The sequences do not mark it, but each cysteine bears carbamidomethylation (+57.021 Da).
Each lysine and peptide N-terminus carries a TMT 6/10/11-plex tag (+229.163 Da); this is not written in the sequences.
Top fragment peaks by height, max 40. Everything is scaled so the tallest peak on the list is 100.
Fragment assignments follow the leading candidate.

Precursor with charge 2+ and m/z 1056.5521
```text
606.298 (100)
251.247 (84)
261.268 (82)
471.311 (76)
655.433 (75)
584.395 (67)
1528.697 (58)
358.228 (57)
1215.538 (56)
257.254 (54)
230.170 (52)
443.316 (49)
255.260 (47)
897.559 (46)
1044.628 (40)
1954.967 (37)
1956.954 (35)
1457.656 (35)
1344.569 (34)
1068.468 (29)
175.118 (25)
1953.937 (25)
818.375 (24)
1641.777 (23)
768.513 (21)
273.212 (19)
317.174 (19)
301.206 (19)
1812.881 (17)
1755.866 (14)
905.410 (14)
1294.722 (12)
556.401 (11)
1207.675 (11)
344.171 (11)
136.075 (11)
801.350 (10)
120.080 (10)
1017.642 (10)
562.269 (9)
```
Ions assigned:
175.12 → y(1)+ +R
606.30 → y(5)+
818.38 → y(7)+ +PD
905.41 → y(8)+ +S
1068.47 → y(9)+ +Y
1215.54 → y(10)+ +F
1344.57 → y(11)+ +E
1457.66 → y(12)+ +L
1528.70 → y(13)+ +A
1641.78 → y(14)+ +L
301.21 → b(1)+ +A
358.23 → b(2)+ +G
471.31 → b(3)+ +L
584.40 → b(4)+ +L
655.43 → b(5)+ +A
768.51 → b(6)+ +L
897.56 → b(7)+ +E
1044.63 → b(8)+ +F
1207.68 → b(9)+ +Y
1294.72 → b(10)+ +S
344.17 → y(2)-NH3+
801.35 → y(7)-NH3+
273.21 → a(1)+
443.32 → a(3)+
556.40 → a(4)+
120.08 → imm F
136.08 → imm Y
230.17 → cleaved tag
Peptide call: AGLLALEFYSPDTGSWR, 99%
Modified residues: only the fixed ones
Calculated monoisotopic mass: 2111.0890 Da
Mass error: +0.3 ppm
Cleavages seen: 12 of 16
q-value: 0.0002
Source protein: Dipeptidyl-peptidase III (MGAL_10B063171, A0A8B6BU86)
Taxon: Mytilus galloprovincialis
Precursor neutral mass: 2111.090 Da
Residues whose order the peaks leave open: P11-D12, T13-W16

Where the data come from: The biological material was derived from Mytilus galloprovincialis. Recorded for this sample: run type: fraction series; material: gills; mixed conditions: control, solvent control (acetone) and TDCPP 10 µg/L at 7 and 28 days; extract: high pH reversed-phase peptide fraction; fraction: fraction 7. Digestion of the proteins employed trypsin. Instrument = LTQ Orbitrap Elite.